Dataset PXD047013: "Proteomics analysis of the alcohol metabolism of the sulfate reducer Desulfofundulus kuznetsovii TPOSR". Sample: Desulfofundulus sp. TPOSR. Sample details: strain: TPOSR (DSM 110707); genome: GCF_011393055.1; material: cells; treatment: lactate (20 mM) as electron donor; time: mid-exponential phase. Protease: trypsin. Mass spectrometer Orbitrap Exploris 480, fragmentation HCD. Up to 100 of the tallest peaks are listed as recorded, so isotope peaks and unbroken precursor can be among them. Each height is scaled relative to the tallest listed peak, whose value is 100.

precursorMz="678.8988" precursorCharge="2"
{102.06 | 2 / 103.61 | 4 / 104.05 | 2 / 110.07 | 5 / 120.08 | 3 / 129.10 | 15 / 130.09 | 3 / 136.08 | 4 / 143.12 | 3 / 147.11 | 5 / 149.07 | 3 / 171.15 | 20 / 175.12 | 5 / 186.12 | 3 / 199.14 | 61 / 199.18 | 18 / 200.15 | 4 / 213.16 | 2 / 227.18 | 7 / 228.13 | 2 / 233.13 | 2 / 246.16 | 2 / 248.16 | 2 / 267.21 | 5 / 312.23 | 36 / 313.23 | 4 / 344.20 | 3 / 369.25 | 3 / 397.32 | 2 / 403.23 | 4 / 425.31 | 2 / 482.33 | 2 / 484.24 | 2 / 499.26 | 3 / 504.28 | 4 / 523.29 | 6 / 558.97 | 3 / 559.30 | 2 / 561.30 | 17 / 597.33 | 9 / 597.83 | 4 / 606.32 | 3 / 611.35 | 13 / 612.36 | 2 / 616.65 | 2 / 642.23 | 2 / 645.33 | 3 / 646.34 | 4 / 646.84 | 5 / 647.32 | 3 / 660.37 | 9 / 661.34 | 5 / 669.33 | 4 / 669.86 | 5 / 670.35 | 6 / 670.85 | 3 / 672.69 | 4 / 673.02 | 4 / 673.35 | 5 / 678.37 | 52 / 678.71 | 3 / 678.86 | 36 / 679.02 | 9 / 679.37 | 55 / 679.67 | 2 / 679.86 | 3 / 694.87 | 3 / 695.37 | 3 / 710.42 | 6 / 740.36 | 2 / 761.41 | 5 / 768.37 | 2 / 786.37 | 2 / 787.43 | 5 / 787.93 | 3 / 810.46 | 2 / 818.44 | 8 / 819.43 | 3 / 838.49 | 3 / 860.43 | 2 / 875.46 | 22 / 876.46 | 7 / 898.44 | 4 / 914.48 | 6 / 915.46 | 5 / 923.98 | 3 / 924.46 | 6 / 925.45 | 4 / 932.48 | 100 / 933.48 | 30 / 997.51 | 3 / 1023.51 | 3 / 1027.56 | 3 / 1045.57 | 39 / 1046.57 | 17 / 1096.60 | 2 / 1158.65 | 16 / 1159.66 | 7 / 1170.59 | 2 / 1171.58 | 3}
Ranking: {"VVIIGGGTVGTNAAK": 0.99}
Elemental formula: C59H105N17O19; Monoisotopic mass: 1355.7773 Da; Explained intensity: 57%; Neutral mass: 1355.783 Da
Interpreted peaks:
147.11	y1
403.23	y4
504.28	y5
561.30	y6
660.37	y7
761.41	y8
818.44	y9
875.46	y10
932.48	y11
1045.57	y12
523.29	y12^2+
1158.65	y13
199.14	b2
312.23	b3
425.31	b4
482.33	b5
129.10	y1-H2O
130.09	y1-NH3
914.48	y11-H2O
915.46	y11-NH3
1027.56	y12-H2O
171.15	a2
397.32	a4
199.18	internal II-CO
213.16	internal VI
227.18	internal II
228.13	internal IGG
200.15	b2 isotope
313.23	b3 isotope
876.46	y10 isotope
933.48	y11 isotope
1046.57	y12 isotope
1159.66	y13 isotope